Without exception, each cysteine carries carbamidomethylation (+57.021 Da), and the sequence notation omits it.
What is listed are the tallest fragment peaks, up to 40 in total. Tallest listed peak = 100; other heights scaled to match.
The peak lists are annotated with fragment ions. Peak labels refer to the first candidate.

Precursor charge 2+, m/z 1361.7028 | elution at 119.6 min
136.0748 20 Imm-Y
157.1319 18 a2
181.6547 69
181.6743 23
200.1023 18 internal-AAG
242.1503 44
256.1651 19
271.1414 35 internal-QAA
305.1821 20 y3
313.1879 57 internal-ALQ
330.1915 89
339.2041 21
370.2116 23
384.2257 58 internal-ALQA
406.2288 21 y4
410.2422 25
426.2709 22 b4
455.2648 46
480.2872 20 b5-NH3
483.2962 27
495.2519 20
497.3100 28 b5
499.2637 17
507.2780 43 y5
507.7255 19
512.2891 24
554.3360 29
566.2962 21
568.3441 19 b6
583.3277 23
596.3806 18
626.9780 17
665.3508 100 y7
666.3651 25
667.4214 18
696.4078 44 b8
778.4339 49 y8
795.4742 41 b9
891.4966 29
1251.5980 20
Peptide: LALQAAGAVVAYLDDDNMLLSATTASK
Match probability: 90%
Close rivals: none
Modifications: none
Mass error: +0.6 ppm
Bonds covered: 10 of 26
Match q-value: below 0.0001
Protein match: Polyribonucleotide nucleotidyltransferase (pnp, P9WI57)
Protein's organism: Mycobacterium tuberculosis
Neutral mass: 2721.391 Da
Residues the ladder does not order: L1-Q4, G7-A8, V10-L19, S21-A22, A25-K27

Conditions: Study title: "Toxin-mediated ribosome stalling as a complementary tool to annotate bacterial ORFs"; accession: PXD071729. The sample was sourced from Mycobacterium tuberculosis H37Rv. Proteins were proteolysed with trypsin. Mass spectrometer: Orbitrap Eclipse.